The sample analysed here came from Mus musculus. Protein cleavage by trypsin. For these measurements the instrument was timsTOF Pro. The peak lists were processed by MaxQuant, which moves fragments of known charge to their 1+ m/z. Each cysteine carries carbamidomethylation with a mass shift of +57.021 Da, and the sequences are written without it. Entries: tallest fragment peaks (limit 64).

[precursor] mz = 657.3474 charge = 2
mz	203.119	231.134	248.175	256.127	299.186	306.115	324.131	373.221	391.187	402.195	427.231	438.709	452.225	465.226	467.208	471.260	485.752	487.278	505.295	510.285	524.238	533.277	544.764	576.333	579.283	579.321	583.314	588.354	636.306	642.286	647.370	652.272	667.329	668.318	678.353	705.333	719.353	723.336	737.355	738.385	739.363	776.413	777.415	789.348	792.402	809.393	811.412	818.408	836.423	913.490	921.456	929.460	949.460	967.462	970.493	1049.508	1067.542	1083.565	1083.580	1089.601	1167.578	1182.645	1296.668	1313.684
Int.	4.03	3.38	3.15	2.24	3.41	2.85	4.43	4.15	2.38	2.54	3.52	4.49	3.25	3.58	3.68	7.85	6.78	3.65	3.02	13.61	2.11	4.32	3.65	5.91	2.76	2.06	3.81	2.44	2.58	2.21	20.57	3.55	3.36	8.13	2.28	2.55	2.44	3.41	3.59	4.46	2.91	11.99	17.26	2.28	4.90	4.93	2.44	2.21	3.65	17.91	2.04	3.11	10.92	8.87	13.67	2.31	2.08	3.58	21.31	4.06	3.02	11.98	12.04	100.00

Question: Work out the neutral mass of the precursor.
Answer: In daltons, 1312.680, from (m/z − 1.00728) × 2.

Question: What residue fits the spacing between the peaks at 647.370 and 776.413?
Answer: They sit 129.043 apart, and that matches glutamate (E) (residue mass 129.043).

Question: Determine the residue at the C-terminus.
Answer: K, lysine.

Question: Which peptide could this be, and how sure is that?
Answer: MVLGHEAAGTVTK - 99%

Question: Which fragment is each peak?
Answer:
mz,ion
203.12,a2
231.13,y2-NH3
324.13,internal GHE
485.75,y10(2+)
505.30,y5
576.33,y6
583.31,y12-NH3(2+)
647.37,y7
667.33,b6
776.41,y8
809.39,b8
949.46,b10-H2O
967.46,b10
970.49,y10
1083.58,y11
1167.58,b12
1182.65,y12
1313.68,parent

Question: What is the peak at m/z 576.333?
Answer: That peak, m/z 576.333, is y6: the last 6 residues (AGTVTK), charge 1+.